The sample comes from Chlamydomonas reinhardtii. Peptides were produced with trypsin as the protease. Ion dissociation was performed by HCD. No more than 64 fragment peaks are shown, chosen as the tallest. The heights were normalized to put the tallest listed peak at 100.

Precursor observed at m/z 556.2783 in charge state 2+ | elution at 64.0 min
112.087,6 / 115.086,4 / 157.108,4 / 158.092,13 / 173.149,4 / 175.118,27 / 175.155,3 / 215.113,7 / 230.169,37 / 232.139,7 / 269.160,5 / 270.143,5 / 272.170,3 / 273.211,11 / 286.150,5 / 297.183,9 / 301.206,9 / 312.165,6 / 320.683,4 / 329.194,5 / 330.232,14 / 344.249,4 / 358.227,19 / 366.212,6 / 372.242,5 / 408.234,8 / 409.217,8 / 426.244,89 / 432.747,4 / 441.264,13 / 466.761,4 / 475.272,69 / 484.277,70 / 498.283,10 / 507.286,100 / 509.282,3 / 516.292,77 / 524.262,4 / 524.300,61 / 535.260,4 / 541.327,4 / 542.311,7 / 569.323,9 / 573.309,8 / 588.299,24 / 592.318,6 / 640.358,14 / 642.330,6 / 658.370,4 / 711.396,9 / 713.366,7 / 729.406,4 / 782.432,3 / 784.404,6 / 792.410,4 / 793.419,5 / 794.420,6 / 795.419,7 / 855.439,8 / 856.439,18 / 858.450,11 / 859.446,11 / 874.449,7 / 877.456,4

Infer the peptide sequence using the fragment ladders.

The precursor ion at m/z 556.2783 carries charge 2+, so its neutral mass is 1110.542 Da.

y ions, from the C-terminus, starting at water plus a proton (19.018):
y1 175.118: +156.100 = R
y2 232.139: +57.021 = G
y(n) 516.292: +284.153 = a gap that may be Q + R (this step gives no order)
y(n) 573.309: +57.017 = G
End of the y ladder to MH+: 538.24 = a stretch of undetermined residues

The b series goes from the N-terminus, and its starting value is a proton (1.007):
b1 301.206: +300.199 = A with the terminal +229.16
b2 372.242: +71.036 = A

Between the cleavages of b 372.242 and y 573.309, by the precursor mass: 167.01 = S(+79.97)

The steps fix (tmt)-AAS(ph)G{284.153}GR, where a mass stands for residues that they leave open.

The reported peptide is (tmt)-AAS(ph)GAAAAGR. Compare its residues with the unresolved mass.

284.153: AAAA, 284.148 by calculation
Total: 1110.539 Da calculated, 1110.542 Da from the precursor.

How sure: firm, 99%
Peak labels: 175.118 [y1], 232.139 [y2], 516.292 [y6], 573.309 [y7], 301.206 [b1], 372.242 [b2], 157.108 [y1-18], 158.092 [y1-17], 215.113 [y2-17], 286.150 [y3-17], 642.330 [y8-98], 713.366 [y9-98], 441.264 [b3-98], 498.283 [b4-98], 569.323 [b5-98], 640.358 [b6-98], 711.396 [b7-98], 782.432 [b8-98], 273.211 [a1], 344.249 [a2], 507.286 [p-98^2], 112.087 [immonium R-17], 230.169 [tag ion]